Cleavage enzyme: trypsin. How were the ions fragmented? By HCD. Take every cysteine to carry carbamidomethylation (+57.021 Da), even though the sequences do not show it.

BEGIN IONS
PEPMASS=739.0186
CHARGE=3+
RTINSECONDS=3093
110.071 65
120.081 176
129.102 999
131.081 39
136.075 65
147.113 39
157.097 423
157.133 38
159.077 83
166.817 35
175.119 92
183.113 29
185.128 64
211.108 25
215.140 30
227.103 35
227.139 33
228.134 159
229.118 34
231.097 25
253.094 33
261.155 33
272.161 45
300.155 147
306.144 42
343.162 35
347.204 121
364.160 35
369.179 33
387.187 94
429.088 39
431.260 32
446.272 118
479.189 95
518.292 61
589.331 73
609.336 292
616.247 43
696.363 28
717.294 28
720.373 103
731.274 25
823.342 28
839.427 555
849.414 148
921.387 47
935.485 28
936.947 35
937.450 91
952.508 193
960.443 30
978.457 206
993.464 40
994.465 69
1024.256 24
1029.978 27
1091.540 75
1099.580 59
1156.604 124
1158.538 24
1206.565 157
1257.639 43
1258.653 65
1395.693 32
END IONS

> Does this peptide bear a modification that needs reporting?
Yes, this peptide has carbamylation on the N-terminus.

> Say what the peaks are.
y1 at 175.119; y3 at 347.204; y4 at 446.272; y5 at 609.336; y7 at 839.427; y8 at 952.508; y9 at 1099.580; y10 at 1156.604; y11 at 1257.639; y16^2 at 936.947; y17^2 at 994.465; y18^2 at 1029.978; b1 at 157.097; b2 at 228.134; b3 at 343.162; y6-H2O at 720.373; y8-NH3 at 935.485; a1 at 129.102; internal TG-CO at 131.081; internal TG at 159.077; internal LT at 215.140; internal PE at 227.103; internal TE at 231.097; internal HD at 253.094; internal VAT at 272.161; internal TGF at 306.144; internal PEH at 364.160; internal DPEH at 479.189; internal PEHDH at 616.247; internal PEHDHT at 717.294; imm(H) at 110.071; imm(F) at 120.081; imm(Y) at 136.075; y11+i at 1258.653

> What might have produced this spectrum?
1. (carb)-IADPEHDHTGFLTEYVATR	almost certain

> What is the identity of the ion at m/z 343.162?
Ion b3 is the peak at m/z 343.162: the first 3 residues (IAD), charge 1+.

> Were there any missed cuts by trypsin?
Missed sites: 0.

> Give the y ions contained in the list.
y1, y3, y4, y5, y7, y8, y9, y10, y11, y16, y17 and y18.